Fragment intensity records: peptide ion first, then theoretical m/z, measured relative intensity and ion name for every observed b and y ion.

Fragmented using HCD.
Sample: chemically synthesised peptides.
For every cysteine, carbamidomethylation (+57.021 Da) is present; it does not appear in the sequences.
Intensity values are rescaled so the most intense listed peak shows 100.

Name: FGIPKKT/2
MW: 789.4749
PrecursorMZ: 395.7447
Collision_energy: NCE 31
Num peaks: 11
120.066 10 y1
205.097 36 b2
237.158 5 y4++
248.160 66 y2
293.700 2 y5++
318.181 2 b3
322.211 2 y6++
376.255 16 y3
473.308 100 y4
586.392 6 y5
643.414 16 y6

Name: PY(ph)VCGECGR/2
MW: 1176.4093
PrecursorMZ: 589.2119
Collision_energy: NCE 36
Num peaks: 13
175.119 14 y1
232.140 7 y2
341.090 100 b2
392.171 20 y3
440.158 19 b3
521.214 3 y4
578.235 38 y5
600.189 6 b4
657.210 3 b5
738.266 69 y6
786.253 3 b6
837.334 89 y7
1080.364 47 y8

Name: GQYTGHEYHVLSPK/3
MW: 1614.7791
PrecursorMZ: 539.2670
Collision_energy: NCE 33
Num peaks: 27
147.113 13 y1
186.087 91 b2
244.166 78 y2
331.198 42 y3
340.708 10 y6++
349.151 7 b3
422.240 6 y7++
444.282 18 y4
486.761 2 y8++
537.225 8 b9++
543.350 20 y5
555.291 44 y9++
583.801 58 y10++
586.760 2 b10++
634.325 77 y11++
643.302 5 b11++
644.279 1 b6
680.409 13 y6
686.818 3 b12++
715.857 100 y12++
773.321 4 b7
843.472 18 y7
936.385 3 b8
972.515 23 y8
1073.443 2 b9
1109.574 2 y9
1166.595 6 y10

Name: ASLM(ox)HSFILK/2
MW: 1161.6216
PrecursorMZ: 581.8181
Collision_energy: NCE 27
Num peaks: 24
147.113 82 y1
159.076 15 b2
260.197 70 y2
272.160 14 b3
372.724 6 y6++
373.281 15 y3
395.681 4 b7++
419.196 15 b4
446.241 36 y7++
452.223 4 b8++
502.784 86 y8++
508.765 4 b9++
520.349 15 y4
546.299 76 y9++
556.255 16 b5
607.381 39 y5
643.287 13 b6
744.440 89 y6
790.355 36 b7
891.476 42 y7
903.439 100 b8
1004.560 17 y8
1016.523 58 b9
1091.592 4 y9

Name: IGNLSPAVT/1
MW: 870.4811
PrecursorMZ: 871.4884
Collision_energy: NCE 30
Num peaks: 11
171.113 4 b2
219.134 12 y2
285.156 25 b3
290.171 3 y3
387.224 100 y4
398.240 6 b4
474.256 19 y5
485.272 17 b5
582.325 5 b6
653.362 10 b7
752.430 14 b8

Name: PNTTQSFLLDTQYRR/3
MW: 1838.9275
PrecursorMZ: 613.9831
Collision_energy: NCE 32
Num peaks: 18
175.119 10 y1
212.103 36 b2
313.151 12 b3
362.198 32 y5++
414.198 2 b4
419.712 3 y6++
476.254 4 y7++
532.796 6 y8++
542.257 1 b5
606.330 14 y9++
649.846 44 y10++
713.875 38 y11++
723.390 20 y5
764.399 52 y12++
814.923 95 y13++
838.417 4 y6
871.945 100 y14++
951.501 2 y7

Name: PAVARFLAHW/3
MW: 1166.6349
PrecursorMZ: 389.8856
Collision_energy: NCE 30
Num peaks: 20
169.097 37 b2
205.097 52 y1
248.156 4 b5++
268.166 4 b3
321.690 11 b6++
342.156 51 y2
378.232 13 b7++
413.193 13 y3
413.750 16 b8++
450.746 13 y7++
482.280 5 b9++
495.304 3 b5
500.280 47 y8++
526.277 3 y4
535.798 100 y9++
642.372 7 b6
673.346 5 y5
755.456 17 b7
826.493 83 b8
900.484 9 y7

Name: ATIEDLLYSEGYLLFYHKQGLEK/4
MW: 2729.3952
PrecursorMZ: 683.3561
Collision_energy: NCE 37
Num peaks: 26
147.113 44 y1
173.092 44 b2
276.155 26 y2
286.176 12 b3
389.239 9 y3
420.240 17 y7++
446.261 47 y4
501.772 25 y8++
530.246 38 b5
574.320 41 y5
575.306 55 y9++
631.848 46 y10++
643.330 43 b6
688.390 42 y11++
702.414 70 y6
756.414 24 b7
769.922 15 y12++
798.433 76 y13++
839.473 79 y7
862.954 22 y14++
906.470 68 y15++
988.002 28 y16++
1002.537 79 y8
1149.605 100 y9
1262.689 63 y10
1375.773 29 y11